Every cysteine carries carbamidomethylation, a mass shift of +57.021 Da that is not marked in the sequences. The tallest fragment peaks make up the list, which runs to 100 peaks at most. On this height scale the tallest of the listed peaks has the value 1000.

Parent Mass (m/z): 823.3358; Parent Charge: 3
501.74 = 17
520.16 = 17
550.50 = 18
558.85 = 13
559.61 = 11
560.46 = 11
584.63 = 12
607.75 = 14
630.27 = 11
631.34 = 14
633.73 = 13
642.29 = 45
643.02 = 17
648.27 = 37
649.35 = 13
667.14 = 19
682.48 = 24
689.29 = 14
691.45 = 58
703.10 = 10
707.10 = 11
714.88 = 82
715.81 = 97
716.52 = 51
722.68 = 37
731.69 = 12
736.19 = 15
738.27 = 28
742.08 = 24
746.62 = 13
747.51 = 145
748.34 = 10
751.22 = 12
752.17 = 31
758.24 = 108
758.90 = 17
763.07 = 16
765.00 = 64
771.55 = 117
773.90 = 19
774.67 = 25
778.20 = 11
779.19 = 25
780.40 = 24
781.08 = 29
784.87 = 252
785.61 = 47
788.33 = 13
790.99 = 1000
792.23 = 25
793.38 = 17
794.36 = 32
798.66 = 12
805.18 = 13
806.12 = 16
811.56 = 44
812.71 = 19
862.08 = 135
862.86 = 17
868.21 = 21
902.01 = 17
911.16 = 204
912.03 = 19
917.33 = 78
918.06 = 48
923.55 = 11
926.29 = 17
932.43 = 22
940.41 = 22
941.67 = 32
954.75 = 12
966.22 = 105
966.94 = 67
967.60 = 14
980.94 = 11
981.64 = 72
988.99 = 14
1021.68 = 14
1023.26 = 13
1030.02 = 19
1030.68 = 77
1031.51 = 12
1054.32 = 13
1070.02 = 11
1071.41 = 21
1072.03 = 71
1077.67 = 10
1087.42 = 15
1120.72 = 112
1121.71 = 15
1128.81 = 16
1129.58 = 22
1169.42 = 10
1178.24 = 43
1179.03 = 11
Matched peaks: 932.43 y9, 691.45 y12^2 +S(+79.97)DS(+79.97), 765.00 y13^2 +F, 911.16 y15^2 +YE, 1120.72 y18^2 +YQQ, 747.51 y18^3, 1178.24 y19^2 +D, 648.27 b5, 811.56 b6 +Y, 940.41 b7 +E, 642.29 y12-98^2, 715.81 y13-98^2, 862.08 y15-98^2, 1071.41 y18-98^2, 714.88 y18-98^3, 794.36 b6-17, 941.67 b15-98^2, 966.22 y16-18^2 or y16-17^2, 790.99 precursor-98^3, 649.35 b5+i, 812.71 b6+i
ID: IDYQQYEFS(+79.97)DS(+79.97)DKEATGLAK
Conf.: highly likely, 95%
Close rivals: none
Mods: phosphorylation on S9 and phosphorylation on S11; Elemental formula: C101H152N24O44P2; Calculated monoisotopic mass: 2466.9869 Da; Explained intensity: 54%; Bonds covered: 7 of 19; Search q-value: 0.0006; Precursor neutral mass: 2466.986 Da

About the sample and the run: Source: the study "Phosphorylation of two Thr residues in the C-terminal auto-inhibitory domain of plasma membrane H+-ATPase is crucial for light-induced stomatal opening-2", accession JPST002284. Species: Arabidopsis thaliana. Phosphoproteome analysis of Arabidopsis guard cell protoplasts from wild type and phot1-5 phot2-1 mutant, kept under red light with or without a blue light pulse. The aim is to find which H+-ATPase sites are phosphorylated in response to blue light in a phototropin-dependent way. Experimental condition: material: guard cell protoplasts; extract: phosphopeptide enrichment (HAMMOC titania). The digestion used trypsin. Analysis was carried out on LTQ Orbitrap. Expect fragment mass errors of up to 0.5 m/z.